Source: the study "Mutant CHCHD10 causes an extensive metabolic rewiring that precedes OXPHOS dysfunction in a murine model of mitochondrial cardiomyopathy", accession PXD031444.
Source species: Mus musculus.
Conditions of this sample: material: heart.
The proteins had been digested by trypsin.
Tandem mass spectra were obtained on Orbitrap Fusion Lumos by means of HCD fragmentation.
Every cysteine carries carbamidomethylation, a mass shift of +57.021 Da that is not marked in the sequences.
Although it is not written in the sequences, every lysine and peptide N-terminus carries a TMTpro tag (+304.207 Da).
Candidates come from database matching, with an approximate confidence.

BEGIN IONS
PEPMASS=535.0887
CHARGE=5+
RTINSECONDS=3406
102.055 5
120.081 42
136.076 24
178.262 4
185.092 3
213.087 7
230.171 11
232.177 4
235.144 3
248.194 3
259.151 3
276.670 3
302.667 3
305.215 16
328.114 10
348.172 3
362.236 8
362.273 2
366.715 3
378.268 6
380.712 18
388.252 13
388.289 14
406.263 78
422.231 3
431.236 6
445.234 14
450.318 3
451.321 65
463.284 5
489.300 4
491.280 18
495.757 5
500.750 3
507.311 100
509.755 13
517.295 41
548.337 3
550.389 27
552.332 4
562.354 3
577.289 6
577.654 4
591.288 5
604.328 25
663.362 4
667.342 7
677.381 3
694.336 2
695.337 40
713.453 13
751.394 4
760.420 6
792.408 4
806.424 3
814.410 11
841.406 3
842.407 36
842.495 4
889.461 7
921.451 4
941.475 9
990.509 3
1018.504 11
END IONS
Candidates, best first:
1) TECFVPDDKEEYVK, firm
PTMs: only the fixed ones
Monoisotopic mass: 2670.4033 Da
Explained intensity: 73%
Backbone bonds with an ion: 8 of 13
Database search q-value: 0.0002
Protein: Myosin-6 (Myh6, Q02566)
Observed mass: 2670.407 Da
Stretches of unproven order: E2-C3, P6-E10
Explained peaks: 507.31 = a2+, 406.26 = b1+, 451.32 = y1+, 120.08 = imm(F), 517.30 = b2-H2O+, 695.34 = b3+, 842.41 = b4+, 550.39 = y2+, 136.08 = imm(Y), 305.22 = whole tag, 713.45 = y3+, 1018.50 = int(PDDKEE), 814.41 = a4+, 328.11 = int(PDD), 941.48 = b5+, 667.34 = a3+, 889.46 = int(PDDKE), 213.09 = int(PD), 378.27 = a1+, 760.42 = int(PDDK), 102.06 = imm(E), 663.36 = int(DDK), 577.65 = y9+++, 842.50 = y4+, 792.41 = int(DDKE), 548.34 = int(DK), 562.35 = int(KE), 185.09 = int(PD-CO), 806.42 = int(DKEE), 677.38 = int(DKE)